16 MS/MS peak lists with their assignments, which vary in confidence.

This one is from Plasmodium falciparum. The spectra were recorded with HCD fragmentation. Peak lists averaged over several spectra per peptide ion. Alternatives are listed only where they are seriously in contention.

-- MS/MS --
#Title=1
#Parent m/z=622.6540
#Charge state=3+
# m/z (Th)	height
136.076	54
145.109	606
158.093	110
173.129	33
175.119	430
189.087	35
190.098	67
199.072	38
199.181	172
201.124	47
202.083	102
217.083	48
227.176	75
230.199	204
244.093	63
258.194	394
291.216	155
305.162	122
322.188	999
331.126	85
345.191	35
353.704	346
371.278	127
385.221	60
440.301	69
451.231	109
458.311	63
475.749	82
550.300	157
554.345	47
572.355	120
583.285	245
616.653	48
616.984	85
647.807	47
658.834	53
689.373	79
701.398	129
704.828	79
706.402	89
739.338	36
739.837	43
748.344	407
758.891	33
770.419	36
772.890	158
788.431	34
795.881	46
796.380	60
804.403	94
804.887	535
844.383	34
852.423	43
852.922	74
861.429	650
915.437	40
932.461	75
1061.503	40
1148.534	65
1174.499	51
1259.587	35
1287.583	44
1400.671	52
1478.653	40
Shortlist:
1. (+144.10)-LISNESEQDRVEFR | 99%
Explained intensity: 81%; Bond coverage: 11 of 13; Stretches of unproven order: E7-D9
Assignments:
* 145.109 = whole tag
* 158.093 = y1-17
* 173.129 = int(IS-28)
* 175.119 = y1
* 189.087 = int(ES-28)
* 199.072 = int(ES-18)
* 201.124 = int(IS)
* 202.083 = int(SN)
* 217.083 = int(ES)
* 230.199 = a1
* 244.093 = int(NE)
* 258.194 = b1
* 305.162 = y2-17
* 322.188 = y2
* 331.126 = int(SNE)
* 345.191 = y5-17^2+
* 353.704 = y5^2+
* 371.278 = b2
* 385.221 = int(RVE)
* 440.301 = b3-18
* 451.231 = y3
* 458.311 = b3
* 550.300 = y4
* 554.345 = b4-18
* 572.355 = b4
* 583.285 = y9^2+
* 616.653 = precursor-18^3+
* 616.984 = precursor-17^3+
* 647.807 = y10^2+
* 658.834 = b10^2+
* 689.373 = y5-17
* 701.398 = b5
* 704.828 = y11^2+
* 706.402 = y5
* 739.338 = y12-18^2+
* 739.837 = y12-17^2+
* 748.344 = y12^2+
* 770.419 = b6-18
* 772.890 = b12^2+
* 788.431 = b6
* 795.881 = y13-18^2+
* 796.380 = y13-17^2+
* 804.403 = y6-17
* 804.887 = y13^2+
* 932.461 = y7-17
* 1061.503 = y8-17
* 1148.534 = y9-17
* 1478.653 = y12-17

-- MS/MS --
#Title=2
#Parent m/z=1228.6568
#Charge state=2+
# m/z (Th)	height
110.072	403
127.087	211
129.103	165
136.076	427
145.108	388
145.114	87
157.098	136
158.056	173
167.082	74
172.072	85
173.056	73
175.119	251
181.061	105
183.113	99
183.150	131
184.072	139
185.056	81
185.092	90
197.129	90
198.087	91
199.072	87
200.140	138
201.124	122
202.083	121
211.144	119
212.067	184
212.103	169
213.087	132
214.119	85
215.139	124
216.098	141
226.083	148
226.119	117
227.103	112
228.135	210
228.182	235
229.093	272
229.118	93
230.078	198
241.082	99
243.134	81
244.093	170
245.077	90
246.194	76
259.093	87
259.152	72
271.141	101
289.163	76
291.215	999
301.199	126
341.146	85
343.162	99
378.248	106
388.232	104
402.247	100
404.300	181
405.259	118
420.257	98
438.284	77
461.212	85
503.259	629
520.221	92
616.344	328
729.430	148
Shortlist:
1. (+144.10)-GSVDILLPPIYYNSNNNFK(+144.10) | 90%
Explained intensity: 31%; Bond coverage: 7 of 18; Stretches of unproven order: G1-S2, L7-N17
Assignments:
* 136.076 = imm(Y)
* 145.108 = whole tag
* 289.163 = b2
* 291.215 = y1
* 388.232 = b3
* 438.284 = y2
* 503.259 = b4
* 616.344 = b5
* 729.430 = b6

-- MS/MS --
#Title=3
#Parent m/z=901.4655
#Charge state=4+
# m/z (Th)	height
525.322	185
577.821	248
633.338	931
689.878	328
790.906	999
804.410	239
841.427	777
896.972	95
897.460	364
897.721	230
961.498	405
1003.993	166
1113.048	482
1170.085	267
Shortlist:
1. (+144.10)-INHTNVLSNQINDTNVTPNQINDTSVSPHK(+144.10) | 60%
Assignments:
* 525.322 = y3
* 633.338 = b10^2+
* 689.878 = b11^2+
* 790.906 = y13^2+
* 804.410 = b13^2+
* 841.427 = y14^2+
* 896.972 = precursor-18^4+
* 961.498 = b16^2+
* 1113.048 = y19^2+

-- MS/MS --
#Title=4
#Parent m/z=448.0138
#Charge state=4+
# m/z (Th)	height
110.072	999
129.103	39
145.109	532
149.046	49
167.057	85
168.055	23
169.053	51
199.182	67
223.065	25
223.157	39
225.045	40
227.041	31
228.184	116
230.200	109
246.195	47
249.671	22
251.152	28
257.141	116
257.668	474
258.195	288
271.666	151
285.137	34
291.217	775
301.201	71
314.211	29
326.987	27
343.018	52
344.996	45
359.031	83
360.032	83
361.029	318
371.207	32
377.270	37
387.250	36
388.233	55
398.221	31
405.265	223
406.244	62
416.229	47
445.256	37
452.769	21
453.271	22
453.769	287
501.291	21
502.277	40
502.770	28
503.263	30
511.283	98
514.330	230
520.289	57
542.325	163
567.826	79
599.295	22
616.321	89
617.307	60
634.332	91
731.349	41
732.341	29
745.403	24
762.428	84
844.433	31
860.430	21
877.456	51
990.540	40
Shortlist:
1. (+144.10)-LFHLIDK(+144.10)NNDK(+144.10) | 99%
Explained intensity: 68%; Bond coverage: 10 of 10; Stretches of unproven order: none
Assignments:
* 110.072 = imm(H)
* 145.109 = whole tag
* 223.157 = int(HL-28)
* 230.200 = a1
* 251.152 = int(HL)
* 257.141 = int(FH-28)
* 258.195 = b1
* 271.666 = b3^2+
* 285.137 = int(FH)
* 291.217 = y1
* 377.270 = a2
* 387.250 = b2-18
* 388.233 = y2-18
* 398.221 = int(FHL)
* 405.265 = b2
* 406.244 = y2
* 445.256 = y5-17^2+
* 453.769 = y5^2+
* 501.291 = int(K(+144.10)NN)
* 502.277 = y3-18
* 502.770 = y6-17^2+
* 503.263 = y3-17
* 511.283 = y6^2+
* 514.330 = a3
* 520.289 = y3
* 542.325 = b3
* 567.826 = y7^2+
* 616.321 = y4-18
* 617.307 = y4-17
* 634.332 = y4

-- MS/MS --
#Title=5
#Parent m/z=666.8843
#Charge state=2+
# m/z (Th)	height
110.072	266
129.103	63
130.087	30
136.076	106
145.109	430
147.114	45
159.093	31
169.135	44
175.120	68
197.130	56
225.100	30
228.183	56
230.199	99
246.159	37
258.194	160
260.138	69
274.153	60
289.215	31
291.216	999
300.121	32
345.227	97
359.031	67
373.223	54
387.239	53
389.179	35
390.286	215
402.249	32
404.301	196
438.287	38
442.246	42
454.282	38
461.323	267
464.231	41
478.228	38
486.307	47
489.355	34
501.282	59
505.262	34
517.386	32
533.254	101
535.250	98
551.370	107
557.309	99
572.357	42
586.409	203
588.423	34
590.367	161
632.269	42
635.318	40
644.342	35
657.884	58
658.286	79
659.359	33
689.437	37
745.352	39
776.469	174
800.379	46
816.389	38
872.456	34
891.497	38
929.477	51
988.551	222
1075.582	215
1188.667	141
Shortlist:
1. (+144.10)-ISPDSVEGIK(+144.10) | 99%
Explained intensity: 55%; Bond coverage: 9 of 9; Stretches of unproven order: none
Assignments:
* 145.109 = whole tag
* 230.199 = a1
* 258.194 = b1
* 291.216 = y1
* 300.121 = int(SPD)
* 345.227 = b2
* 404.301 = y2
* 461.323 = y3
* 557.309 = b4
* 572.357 = y4-18
* 590.367 = y4
* 644.342 = b5
* 657.884 = precursor-18^2+
* 689.437 = y5
* 776.469 = y6
* 872.456 = b7
* 891.497 = y7
* 929.477 = b8
* 988.551 = y8
* 1075.582 = y9

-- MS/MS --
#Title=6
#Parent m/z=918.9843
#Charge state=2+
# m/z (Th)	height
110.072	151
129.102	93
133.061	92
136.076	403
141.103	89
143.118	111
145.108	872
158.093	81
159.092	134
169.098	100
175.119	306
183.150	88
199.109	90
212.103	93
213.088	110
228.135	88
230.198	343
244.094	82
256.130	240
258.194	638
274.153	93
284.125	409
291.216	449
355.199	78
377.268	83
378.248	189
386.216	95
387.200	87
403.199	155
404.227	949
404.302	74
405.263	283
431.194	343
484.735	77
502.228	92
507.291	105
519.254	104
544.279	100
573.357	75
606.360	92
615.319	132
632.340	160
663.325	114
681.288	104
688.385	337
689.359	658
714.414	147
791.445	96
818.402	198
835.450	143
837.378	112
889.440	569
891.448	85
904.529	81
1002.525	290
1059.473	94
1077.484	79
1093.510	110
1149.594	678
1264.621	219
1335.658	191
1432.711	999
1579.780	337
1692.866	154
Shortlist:
1. (+144.10)-IFPADFIAEGLDQTR | 99%
Explained intensity: 71%; Bond coverage: 13 of 14; Stretches of unproven order: Q13-T14
Assignments:
* 141.103 = int(PA-28)
* 145.108 = whole tag
* 158.093 = y1-17
* 169.098 = int(PA)
* 175.119 = y1
* 230.198 = a1
* 244.094 = int(DQ)
* 258.194 = b1
* 284.125 = int(PAD)
* 377.268 = a2
* 386.216 = y3-18
* 387.200 = y3-17
* 404.227 = y3
* 405.263 = b2
* 431.194 = int(FPAD)
* 502.228 = y4-17
* 519.254 = y4
* 544.279 = int(PADFI)
* 573.357 = b4
* 615.319 = int(PADFIA)
* 632.340 = y5
* 688.385 = b5
* 689.359 = y6
* 818.402 = y7
* 835.450 = b6
* 889.440 = y8
* 1002.525 = y9
* 1149.594 = y10
* 1264.621 = y11
* 1335.658 = y12
* 1432.711 = y13
* 1579.780 = y14

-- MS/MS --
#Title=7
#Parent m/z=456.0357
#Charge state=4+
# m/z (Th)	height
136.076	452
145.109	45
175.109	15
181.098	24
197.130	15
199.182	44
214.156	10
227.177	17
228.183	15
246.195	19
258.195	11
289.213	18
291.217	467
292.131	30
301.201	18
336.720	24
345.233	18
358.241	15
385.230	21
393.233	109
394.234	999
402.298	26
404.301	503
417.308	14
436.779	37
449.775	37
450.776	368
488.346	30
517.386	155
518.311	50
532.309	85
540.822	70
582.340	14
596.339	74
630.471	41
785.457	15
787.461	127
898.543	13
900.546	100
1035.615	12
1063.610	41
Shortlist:
1. (+144.10)-K(+144.10)APSDLYQIILK(+144.10) | 99%
Explained intensity: 87%; Bond coverage: 10 of 11; Stretches of unproven order: P3-S4
Assignments:
* 136.076 = imm(Y)
* 145.109 = whole tag
* 199.182 = int(II-28)
* 227.177 = int(II)
* 291.217 = y1
* 292.131 = int(YQ)
* 336.720 = b4^2+
* 385.230 = b5-18^2+
* 394.234 = b5^2+
* 404.301 = y2
* 417.308 = b1
* 450.776 = b6^2+
* 488.346 = b2
* 517.386 = y3
* 532.309 = b7^2+
* 596.339 = b8^2+
* 630.471 = y4
* 787.461 = b5
* 900.546 = b6
* 1035.615 = a7
* 1063.610 = b7

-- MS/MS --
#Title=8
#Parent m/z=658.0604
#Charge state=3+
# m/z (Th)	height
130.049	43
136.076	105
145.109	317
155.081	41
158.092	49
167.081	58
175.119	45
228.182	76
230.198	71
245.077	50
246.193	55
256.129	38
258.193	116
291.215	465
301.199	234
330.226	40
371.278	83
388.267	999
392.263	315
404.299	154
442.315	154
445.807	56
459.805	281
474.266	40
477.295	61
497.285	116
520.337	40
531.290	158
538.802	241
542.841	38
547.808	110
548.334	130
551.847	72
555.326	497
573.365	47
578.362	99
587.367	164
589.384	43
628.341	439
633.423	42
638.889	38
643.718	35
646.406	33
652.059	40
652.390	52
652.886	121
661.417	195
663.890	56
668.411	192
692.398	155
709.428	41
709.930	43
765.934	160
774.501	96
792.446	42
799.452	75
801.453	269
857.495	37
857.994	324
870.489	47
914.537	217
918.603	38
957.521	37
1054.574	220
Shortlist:
1. (+144.10)-IIAFGK(+144.10)PSAMIYTK(+144.10) | 99%
Explained intensity: 58%; Bond coverage: 13 of 13; Stretches of unproven order: none
Assignments:
* 136.076 = imm(Y)
* 145.109 = whole tag
* 230.198 = a1
* 256.129 = int(PSA)
* 258.193 = b1
* 291.215 = y1
* 330.226 = int(GK(+144.10))
* 371.278 = b2
* 392.263 = y2
* 442.315 = b3
* 459.805 = b6^2+
* 477.295 = int(FGK(+144.10))
* 542.841 = b8-18^2+
* 548.334 = int(AFGK(+144.10))
* 551.847 = b8^2+
* 555.326 = y3
* 578.362 = b9-18^2+
* 587.367 = b9^2+
* 589.384 = b4
* 646.406 = b5
* 652.059 = precursor-18^3+
* 652.390 = precursor-17^3+
* 652.886 = b10^2+
* 663.890 = y9^2+
* 668.411 = y4
* 692.398 = y10^2+
* 709.428 = b11^2+
* 709.930 = b11^2+ 13C
* 765.934 = y11^2+
* 792.446 = y12-18^2+
* 799.452 = y5
* 801.453 = y12^2+
* 857.994 = y13^2+
* 870.489 = y6
* 918.603 = b6
* 957.521 = y7
* 1054.574 = y8

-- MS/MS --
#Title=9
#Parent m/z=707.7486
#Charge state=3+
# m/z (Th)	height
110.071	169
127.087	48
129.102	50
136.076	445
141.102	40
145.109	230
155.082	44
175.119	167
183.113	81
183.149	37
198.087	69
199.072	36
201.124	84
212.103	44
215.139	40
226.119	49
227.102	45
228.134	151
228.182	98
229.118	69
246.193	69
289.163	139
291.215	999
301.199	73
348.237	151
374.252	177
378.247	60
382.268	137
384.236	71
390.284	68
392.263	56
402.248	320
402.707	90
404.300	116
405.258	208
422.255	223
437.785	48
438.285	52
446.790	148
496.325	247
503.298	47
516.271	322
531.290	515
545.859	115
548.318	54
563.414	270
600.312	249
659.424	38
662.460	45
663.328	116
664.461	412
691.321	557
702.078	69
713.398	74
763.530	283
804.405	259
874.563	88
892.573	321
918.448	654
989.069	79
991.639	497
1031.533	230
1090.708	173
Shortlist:
1. (+144.10)-GSIEC(+57.02)LNLVVEVTK(+144.10)K(+144.10) | 99%
Explained intensity: 70%; Bond coverage: 13 of 14; Stretches of unproven order: G1-S2
Assignments:
* 145.109 = whole tag
* 183.113 = int(SI-18)
* 201.124 = int(SI)
* 228.134 = int(LN)
* 229.118 = int(VE)
* 289.163 = b2
* 291.215 = y1
* 374.252 = a3
* 382.268 = y4^2+
* 384.236 = b3-18
* 402.248 = b3
* 437.785 = y5-18^2+
* 438.285 = y5-18^2+ 13C
* 446.790 = y5^2+
* 496.325 = y6^2+
* 503.298 = a4
* 531.290 = b4
* 545.859 = y7^2+
* 563.414 = y2
* 659.424 = y9^2+
* 663.328 = a5
* 664.461 = y3
* 691.321 = b5
* 702.078 = precursor-17^3+
* 763.530 = y4
* 804.405 = b6
* 874.563 = y5-18
* 892.573 = y5
* 918.448 = b7
* 991.639 = y6
* 1031.533 = b8
* 1090.708 = y7

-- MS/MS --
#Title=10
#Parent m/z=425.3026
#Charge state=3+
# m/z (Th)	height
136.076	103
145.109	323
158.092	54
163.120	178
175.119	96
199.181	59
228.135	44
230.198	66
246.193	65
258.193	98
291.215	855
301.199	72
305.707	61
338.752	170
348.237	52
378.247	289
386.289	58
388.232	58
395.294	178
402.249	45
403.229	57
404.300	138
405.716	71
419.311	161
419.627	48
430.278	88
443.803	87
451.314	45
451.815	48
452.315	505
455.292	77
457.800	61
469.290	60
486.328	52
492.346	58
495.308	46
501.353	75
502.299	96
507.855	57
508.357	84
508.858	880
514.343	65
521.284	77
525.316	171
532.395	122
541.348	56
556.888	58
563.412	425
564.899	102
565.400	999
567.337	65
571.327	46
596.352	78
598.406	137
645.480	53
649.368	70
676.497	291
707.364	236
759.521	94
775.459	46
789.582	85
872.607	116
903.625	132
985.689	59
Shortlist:
1. (+144.10)-IINIIK(+144.10)K(+144.10) | 80%
2. (+144.10)-LLNLIK(+144.10)K(+144.10) | 15%
Assignments, assuming the first:
* 145.109 = whole tag
* 228.135 = int(IN)
* 230.198 = a1
* 258.193 = b1
* 291.215 = y1
* 338.752 = y3^2+
* 386.289 = int(IK(+144.10))
* 395.294 = y4^2+
* 419.627 = precursor-17^3+
* 443.803 = y5-17^2+
* 452.315 = y5^2+
* 492.346 = b6^2+
* 508.858 = y6^2+
* 563.412 = y2
* 598.406 = b4
* 676.497 = y3
* 789.582 = y4
* 903.625 = y5

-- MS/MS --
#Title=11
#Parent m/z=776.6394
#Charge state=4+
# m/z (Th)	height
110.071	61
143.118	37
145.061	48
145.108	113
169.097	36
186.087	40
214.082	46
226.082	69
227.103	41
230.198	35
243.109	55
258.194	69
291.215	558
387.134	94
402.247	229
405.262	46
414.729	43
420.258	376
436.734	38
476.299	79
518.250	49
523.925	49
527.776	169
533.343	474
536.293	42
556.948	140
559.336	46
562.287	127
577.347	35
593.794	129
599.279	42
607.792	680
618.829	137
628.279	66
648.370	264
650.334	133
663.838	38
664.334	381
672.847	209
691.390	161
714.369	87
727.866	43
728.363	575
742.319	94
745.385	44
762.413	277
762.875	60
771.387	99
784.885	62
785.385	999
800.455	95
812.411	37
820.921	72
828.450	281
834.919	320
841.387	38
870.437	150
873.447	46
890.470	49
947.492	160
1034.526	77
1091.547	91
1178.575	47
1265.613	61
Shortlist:
1. (+144.10)-LFATNHPEC(+57.02)LQNVAVSSGSGQNDLEK(+144.10) | 99%
Explained intensity: 81%; Bond coverage: 24 of 25; Stretches of unproven order: P7-E8
Assignments:
* 110.071 = imm(H)
* 145.061 = int(SG)
* 145.108 = whole tag
* 186.087 = int(GQ)
* 227.103 = int(PE)
* 230.198 = a1
* 243.109 = int(QN)
* 258.194 = b1
* 291.215 = y1
* 387.134 = int(PEC(+57.02))
* 402.247 = y2-18
* 405.262 = b2
* 414.729 = b6^2+
* 420.258 = y2
* 436.734 = y6-18^2+
* 476.299 = b3
* 527.776 = b8^2+
* 533.343 = y3
* 559.336 = b4-18
* 577.347 = b4
* 599.279 = b9-17^2+
* 607.792 = b9^2+
* 628.279 = int(PEC(+57.02)LQ)
* 648.370 = y4
* 664.334 = b10^2+
* 691.390 = b5
* 728.363 = b11^2+
* 742.319 = int(PEC(+57.02)LQN)
* 745.385 = y5-17
* 762.413 = y5
* 785.385 = b12^2+
* 800.455 = a6
* 828.450 = b6
* 834.919 = b13^2+
* 870.437 = b14^2+
* 873.447 = y6-17
* 890.470 = y6
* 947.492 = y7
* 1034.526 = y8
* 1091.547 = y9
* 1178.575 = y10
* 1265.613 = y11

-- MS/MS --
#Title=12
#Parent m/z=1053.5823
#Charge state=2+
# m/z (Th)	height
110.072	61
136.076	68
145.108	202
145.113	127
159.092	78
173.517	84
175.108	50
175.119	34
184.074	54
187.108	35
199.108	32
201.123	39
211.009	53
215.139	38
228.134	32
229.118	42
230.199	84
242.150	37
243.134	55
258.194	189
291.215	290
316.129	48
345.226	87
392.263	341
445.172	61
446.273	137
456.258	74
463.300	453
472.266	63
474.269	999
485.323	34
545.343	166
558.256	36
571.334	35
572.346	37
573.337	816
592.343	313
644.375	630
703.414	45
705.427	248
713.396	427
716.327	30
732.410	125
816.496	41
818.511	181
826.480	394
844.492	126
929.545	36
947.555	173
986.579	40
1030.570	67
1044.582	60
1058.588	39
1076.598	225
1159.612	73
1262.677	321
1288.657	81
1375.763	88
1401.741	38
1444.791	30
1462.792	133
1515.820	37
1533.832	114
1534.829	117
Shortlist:
1. (+144.10)-LSEVASLWEELLEATK(+144.10) | 99%
Explained intensity: 88%; Bond coverage: 15 of 15; Stretches of unproven order: none
Assignments:
* 145.108 = whole tag
* 159.092 = imm(W)
* 201.123 = int(SL)
* 215.139 = int(EL-28)
* 229.118 = int(EV)
* 230.199 = a1
* 243.134 = int(EL)
* 258.194 = b1
* 291.215 = y1
* 316.129 = int(WE)
* 345.226 = b2
* 392.263 = y2
* 445.172 = int(WEE)
* 446.273 = a3
* 456.258 = b3-18
* 463.300 = y3
* 474.269 = b3
* 545.343 = a4
* 558.256 = int(LWEE)
* 573.337 = b4
* 592.343 = y4
* 644.375 = b5
* 705.427 = y5
* 713.396 = b6-18
* 816.496 = a7
* 818.511 = y6
* 826.480 = b7-18
* 844.492 = b7
* 929.545 = y7-18
* 947.555 = y7
* 1030.570 = b8
* 1044.582 = precursor-18^2+
* 1058.588 = y8-18
* 1076.598 = y8
* 1159.612 = b9
* 1262.677 = y9
* 1288.657 = b10
* 1375.763 = y10
* 1401.741 = b11
* 1444.791 = y11-18
* 1462.792 = y11
* 1515.820 = y12-18
* 1533.832 = y12
* 1534.829 = y12 13C

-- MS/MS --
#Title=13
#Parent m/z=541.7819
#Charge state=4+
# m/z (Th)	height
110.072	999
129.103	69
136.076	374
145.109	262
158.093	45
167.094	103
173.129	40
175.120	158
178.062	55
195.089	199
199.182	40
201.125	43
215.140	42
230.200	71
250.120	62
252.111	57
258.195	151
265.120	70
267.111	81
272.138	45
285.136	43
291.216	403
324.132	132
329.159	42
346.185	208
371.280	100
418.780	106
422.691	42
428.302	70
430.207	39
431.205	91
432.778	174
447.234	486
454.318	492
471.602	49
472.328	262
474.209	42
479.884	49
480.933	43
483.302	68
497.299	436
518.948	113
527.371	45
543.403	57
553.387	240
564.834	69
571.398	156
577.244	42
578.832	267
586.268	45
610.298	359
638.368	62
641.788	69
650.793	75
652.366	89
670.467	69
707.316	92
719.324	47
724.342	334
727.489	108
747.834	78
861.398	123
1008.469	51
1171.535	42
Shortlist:
1. (+144.10)-ILTVVGHEYFHNYTGNR | 99%
Explained intensity: 87%; Bond coverage: 15 of 16; Stretches of unproven order: G15-N16
Assignments:
* 110.072 = imm(H)
* 136.076 = imm(Y)
* 145.109 = whole tag
* 158.093 = y1-17
* 167.094 = int(GH-28)
* 173.129 = int(TV-28)
* 175.120 = y1
* 195.089 = int(GH)
* 201.125 = int(TV)
* 215.140 = int(LT)
* 230.200 = a1
* 252.111 = int(HN)
* 258.195 = b1
* 265.120 = int(YT)
* 267.111 = int(HE)
* 272.138 = y2-17
* 285.136 = int(FH)
* 324.132 = int(GHE)
* 329.159 = y3-17
* 346.185 = y3
* 371.280 = b2
* 422.691 = y7-17^2+
* 430.207 = y4-17
* 431.205 = y7^2+
* 432.778 = b7^2+
* 447.234 = y4
* 454.318 = b3-18
* 472.328 = b3
* 479.884 = y11^3+
* 480.933 = b11^3+
* 497.299 = b8^2+
* 518.948 = b12^3+
* 543.403 = a4
* 553.387 = b4-18
* 571.398 = b4
* 577.244 = int(HEYF)
* 578.832 = b9^2+
* 586.268 = y9^2+
* 610.298 = y5
* 641.788 = y10-18^2+
* 650.793 = y10^2+
* 652.366 = b10^2+
* 670.467 = b5
* 707.316 = y6-17
* 719.324 = y11^2+
* 724.342 = y6
* 727.489 = b6
* 747.834 = y12^2+
* 861.398 = y7
* 1008.469 = y8
* 1171.535 = y9

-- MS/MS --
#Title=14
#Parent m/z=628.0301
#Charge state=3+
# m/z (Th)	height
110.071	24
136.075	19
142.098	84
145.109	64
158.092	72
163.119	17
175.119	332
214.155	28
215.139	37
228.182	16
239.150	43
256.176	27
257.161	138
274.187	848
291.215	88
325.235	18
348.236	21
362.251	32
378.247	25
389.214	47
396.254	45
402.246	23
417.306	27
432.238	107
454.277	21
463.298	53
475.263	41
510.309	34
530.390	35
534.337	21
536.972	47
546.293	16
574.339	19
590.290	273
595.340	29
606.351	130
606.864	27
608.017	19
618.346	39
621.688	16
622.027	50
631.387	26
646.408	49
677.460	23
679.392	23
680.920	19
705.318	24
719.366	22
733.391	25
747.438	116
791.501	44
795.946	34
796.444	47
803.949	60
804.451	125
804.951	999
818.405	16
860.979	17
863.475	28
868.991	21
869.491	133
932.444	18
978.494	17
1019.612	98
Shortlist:
1. (+144.10)-K(+144.10)LFNLDK(+144.10)SDDVR | 99%
Explained intensity: 73%; Bond coverage: 10 of 11; Stretches of unproven order: S8-D9
Assignments:
* 145.109 = whole tag
* 158.092 = y1-17
* 175.119 = y1
* 256.176 = y2-18
* 257.161 = y2-17
* 274.187 = y2
* 389.214 = y3
* 396.254 = b4^2+
* 417.306 = b1
* 432.238 = y6^2+
* 475.263 = int(DK(+144.10)S)
* 510.309 = b6^2+
* 530.390 = b2
* 546.293 = y8^2+
* 590.290 = int(DK(+144.10)SD)
* 622.027 = precursor-18^3+
* 646.408 = b7^2+
* 677.460 = b3
* 680.920 = b8-18^2+
* 733.391 = y11^2+
* 747.438 = b9^2+
* 791.501 = b4
* 795.946 = b10-18^2+
* 796.444 = b10-17^2+
* 804.951 = b10^2+
* 863.475 = y6
* 978.494 = y7
* 1019.612 = b6

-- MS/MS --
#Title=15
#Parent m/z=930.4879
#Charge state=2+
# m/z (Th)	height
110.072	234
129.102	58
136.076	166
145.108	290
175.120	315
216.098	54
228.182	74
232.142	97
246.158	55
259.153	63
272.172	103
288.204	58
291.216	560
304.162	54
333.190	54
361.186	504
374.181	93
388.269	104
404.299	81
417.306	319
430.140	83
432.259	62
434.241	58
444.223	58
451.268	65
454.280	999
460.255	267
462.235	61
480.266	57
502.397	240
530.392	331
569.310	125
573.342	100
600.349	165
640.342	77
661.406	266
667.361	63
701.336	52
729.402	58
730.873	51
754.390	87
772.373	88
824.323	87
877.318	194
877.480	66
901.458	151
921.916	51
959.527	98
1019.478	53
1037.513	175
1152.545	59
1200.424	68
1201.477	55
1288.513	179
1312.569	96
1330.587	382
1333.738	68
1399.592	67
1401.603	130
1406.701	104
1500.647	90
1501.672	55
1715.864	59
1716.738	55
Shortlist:
1. (+144.10)-K(+144.10)IPGC(+57.02)DFNADYK(+144.10) | 99%
Explained intensity: 46%; Bond coverage: 8 of 11; Stretches of unproven order: P3-D6
Assignments:
* 136.076 = imm(Y)
* 145.108 = whole tag
* 291.216 = y1
* 417.306 = b1
* 430.140 = int(PGC(+57.02)D)
* 454.280 = y2
* 480.266 = b6^2+
* 502.397 = a2
* 530.392 = b2
* 569.310 = y3
* 640.342 = y4
* 754.390 = y5
* 901.458 = y6
* 959.527 = b6
* 1312.569 = y10-18
* 1330.587 = y10
* 1406.701 = b10

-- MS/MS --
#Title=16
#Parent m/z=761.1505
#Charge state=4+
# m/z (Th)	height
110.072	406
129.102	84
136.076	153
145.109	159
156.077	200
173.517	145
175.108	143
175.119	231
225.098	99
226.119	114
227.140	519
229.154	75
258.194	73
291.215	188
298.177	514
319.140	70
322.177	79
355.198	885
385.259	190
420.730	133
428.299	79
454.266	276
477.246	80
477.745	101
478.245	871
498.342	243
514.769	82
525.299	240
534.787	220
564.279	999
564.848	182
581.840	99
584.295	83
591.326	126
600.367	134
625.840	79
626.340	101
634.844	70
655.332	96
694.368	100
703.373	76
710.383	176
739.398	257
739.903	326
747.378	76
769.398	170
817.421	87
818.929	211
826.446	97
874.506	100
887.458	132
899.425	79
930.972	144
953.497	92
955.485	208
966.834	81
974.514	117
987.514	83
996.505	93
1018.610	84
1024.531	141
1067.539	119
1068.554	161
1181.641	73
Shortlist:
1. (+144.10)-K(+144.10)MYEDILSHVNILK(+144.10)DMDPYER | 90%
Explained intensity: 40%; Bond coverage: 9 of 20; Stretches of unproven order: K1-E4, N11-D17, P18-E20
Assignments:
* 110.072 = imm(H)
* 136.076 = imm(Y)
* 145.109 = whole tag
* 175.119 = y1
* 420.730 = b4^2+
* 478.245 = b5^2+
* 534.787 = b6^2+
* 564.279 = y4
* 591.326 = b7^2+
* 625.840 = b8-18^2+
* 626.340 = b8-18^2+ 13C
* 634.844 = b8^2+
* 703.373 = b9^2+
* 769.398 = y11^2+
* 818.929 = y12^2+
* 887.458 = y13^2+
* 930.972 = y14^2+
* 955.485 = b5
* 987.514 = y15^2+
* 1068.554 = b6
* 1181.641 = b7